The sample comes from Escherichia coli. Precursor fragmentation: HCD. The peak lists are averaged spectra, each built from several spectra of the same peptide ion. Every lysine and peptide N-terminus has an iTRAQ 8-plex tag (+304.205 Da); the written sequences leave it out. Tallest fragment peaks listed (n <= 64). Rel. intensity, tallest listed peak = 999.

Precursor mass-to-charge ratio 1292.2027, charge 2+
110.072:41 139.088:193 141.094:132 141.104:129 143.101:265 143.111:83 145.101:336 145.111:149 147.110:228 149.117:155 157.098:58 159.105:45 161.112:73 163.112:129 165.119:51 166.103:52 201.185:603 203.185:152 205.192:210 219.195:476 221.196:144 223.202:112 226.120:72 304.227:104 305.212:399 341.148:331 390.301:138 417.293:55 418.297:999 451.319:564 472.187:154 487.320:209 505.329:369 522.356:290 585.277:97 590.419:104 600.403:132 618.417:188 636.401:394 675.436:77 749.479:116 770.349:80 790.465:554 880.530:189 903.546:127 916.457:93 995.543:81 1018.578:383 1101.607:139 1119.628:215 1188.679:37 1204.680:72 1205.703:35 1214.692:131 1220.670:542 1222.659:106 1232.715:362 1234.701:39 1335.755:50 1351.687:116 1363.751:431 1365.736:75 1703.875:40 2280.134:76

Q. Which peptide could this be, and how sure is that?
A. LSLGDLDTLMPQDMINAK, 99%

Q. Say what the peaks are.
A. 226.120 int. PQ | 305.212 tag ion | 341.148 int. PQD | 390.301 a1 | 418.297 b1 | 451.319 y1 | 472.187 int. MPQD | 487.320 b2-H2O | 505.329 b2 | 522.356 y2 | 585.277 int. PQDMI | 590.419 a3 | 600.403 b3-H2O | 618.417 b3 | 636.401 y3 | 675.436 b4 | 749.479 y4 | 790.465 b5 | 880.530 y5 | 903.546 b6 | 995.543 y6 | 1018.578 b7 | 1101.607 b8-H2O | 1119.628 b8 | 1214.692 b9-H2O | 1220.670 y8 | 1232.715 b9 | 1335.755 a10 | 1351.687 y9 | 1363.751 b10 | 1703.875 b13

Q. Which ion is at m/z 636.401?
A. m/z 636.401 corresponds to y3, i.e. the last 3 residues (NAK), charge 1+.

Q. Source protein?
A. DNA-directed RNA polymerase subunit beta (rpoB, P0A8V2), residues 479 to 496.